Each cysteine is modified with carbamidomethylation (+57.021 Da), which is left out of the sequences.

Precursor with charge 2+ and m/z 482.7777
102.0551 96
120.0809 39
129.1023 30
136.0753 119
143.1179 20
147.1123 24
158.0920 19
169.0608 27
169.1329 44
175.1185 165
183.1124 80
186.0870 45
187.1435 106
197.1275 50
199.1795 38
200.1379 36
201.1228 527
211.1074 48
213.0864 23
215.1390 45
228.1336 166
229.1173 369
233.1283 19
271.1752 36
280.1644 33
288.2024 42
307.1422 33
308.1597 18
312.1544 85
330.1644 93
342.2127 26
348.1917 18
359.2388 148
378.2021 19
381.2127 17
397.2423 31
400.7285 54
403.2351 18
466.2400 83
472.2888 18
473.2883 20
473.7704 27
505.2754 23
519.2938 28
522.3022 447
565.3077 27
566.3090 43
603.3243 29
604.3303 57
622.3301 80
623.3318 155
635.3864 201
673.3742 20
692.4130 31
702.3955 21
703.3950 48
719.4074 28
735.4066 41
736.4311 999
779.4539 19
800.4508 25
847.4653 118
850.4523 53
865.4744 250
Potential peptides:
* VETLYALR [99%]
PTMs: none
Elemental formula: C44H73N11O13
Intensity explained: 72%
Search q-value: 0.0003
From protein: Uncharacterized protein (AXG93_1955s1000, A0A176W0J1)
Protein positions: 240-247
Neutral mass: 963.541 Da
Order taken from the database: none
Fragment ions: 102.06 is E immonium; 136.08 is Y immonium; 158.09 is y1-NH3; 175.12 is y1; 187.14 is TL-CO internal; 197.13 is TL-H2O internal; 201.12 is a2; 211.11 is b2-H2O; 215.14 is TL internal; 229.12 is b2; 271.18 is y2-NH3; 288.20 is y2; 312.15 is b3-H2O; 330.16 is b3; 342.21 is y3-NH3; 348.19 is LYA internal; 359.24 is y3; 378.20 is TLY internal; 473.77 is prec-H2O++; 505.28 is y4-NH3; 522.30 is y4; 635.39 is y5; 719.41 is y6-NH3; 736.43 is y6; 847.47 is y7-H2O; 865.47 is y7

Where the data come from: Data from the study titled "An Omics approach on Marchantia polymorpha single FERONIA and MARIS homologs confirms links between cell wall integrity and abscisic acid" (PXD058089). The origin of the sample is Marchantia polymorpha. Conditions of this sample: run type: fraction series; material: thallus with rhizoids; pooled conditions: Tak-1, Tak-2, Mpfer-1, Mpmri-1; extract: strong cation exchange fractionation; fraction: SCX fraction 7. Protease for the digest: trypsin. Measured on Q Exactive Plus (HCD).